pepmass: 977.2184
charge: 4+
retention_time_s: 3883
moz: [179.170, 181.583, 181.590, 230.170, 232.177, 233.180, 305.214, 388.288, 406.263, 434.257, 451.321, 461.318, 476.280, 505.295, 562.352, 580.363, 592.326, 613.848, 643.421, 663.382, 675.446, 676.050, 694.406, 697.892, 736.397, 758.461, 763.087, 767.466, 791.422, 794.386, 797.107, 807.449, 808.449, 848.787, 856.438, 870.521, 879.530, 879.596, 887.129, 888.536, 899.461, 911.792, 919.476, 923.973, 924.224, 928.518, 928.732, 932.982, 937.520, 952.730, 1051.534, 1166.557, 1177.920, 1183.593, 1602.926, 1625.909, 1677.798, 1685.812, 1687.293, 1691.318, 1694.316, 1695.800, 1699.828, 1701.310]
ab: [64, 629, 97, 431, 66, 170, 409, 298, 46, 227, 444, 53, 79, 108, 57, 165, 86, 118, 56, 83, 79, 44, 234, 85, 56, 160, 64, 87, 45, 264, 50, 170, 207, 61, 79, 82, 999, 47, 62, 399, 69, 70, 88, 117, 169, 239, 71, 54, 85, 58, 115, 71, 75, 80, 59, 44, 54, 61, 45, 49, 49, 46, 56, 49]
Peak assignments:
| m/z | ion |
|---|---|
| 451.321 | y1 +K(+304.21) |
| 580.363 | y2 +E |
| 694.406 | y3 +N |
| 808.449 | y4 +N |
| 1051.534 | y6 +NE |
| 1166.557 | y7 +D |
| 434.257 | b1 +(+304.21)-E |
| 505.295 | b2 +A |
| 592.326 | b3 +S |
| 794.386 | b5 +SD |
| 613.848 | b6++ +K(+304.21) |
| 663.382 | b7++ +V |
| 562.352 | y2-H2O |
| 791.422 | y4-NH3 |
| 919.476 | y5-H2O |
| 697.892 | b8-H3PO4++ |
| 406.263 | a1 |
| 952.730 | prec-H3PO4++++ |
| 305.214 | cleaved tag |
Proposed peptide: (+304.21)-EASSDK(+304.21)VS(+79.97)K(+304.21)ES(+79.97)FNEEDNENNEK(+304.21) (confidence 0.99)
PTMs: a TMTpro tag on the N-terminus, a TMTpro tag on K6, phosphorylation on S8, a TMTpro tag on K9, phosphorylation on S11 and a TMTpro tag on K22
Calculated monoisotopic mass: 3904.8399 Da
Error: +1.2 ppm
Bond coverage: 12 of 21
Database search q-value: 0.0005
Organism: Plasmodium falciparum
Residues whose order the peaks leave open: S4-D5, S8-E15, N17-E18

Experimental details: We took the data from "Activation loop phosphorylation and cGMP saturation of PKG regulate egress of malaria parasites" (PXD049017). Organism: Plasmodium falciparum 3D7. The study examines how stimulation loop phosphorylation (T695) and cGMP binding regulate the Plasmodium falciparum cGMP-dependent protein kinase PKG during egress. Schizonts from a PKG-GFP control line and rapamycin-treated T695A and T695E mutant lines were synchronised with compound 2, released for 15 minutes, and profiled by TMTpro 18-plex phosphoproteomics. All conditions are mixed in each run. Protein cleavage by trypsin. Mass spectrometer Orbitrap Eclipse, fragmentation HCD.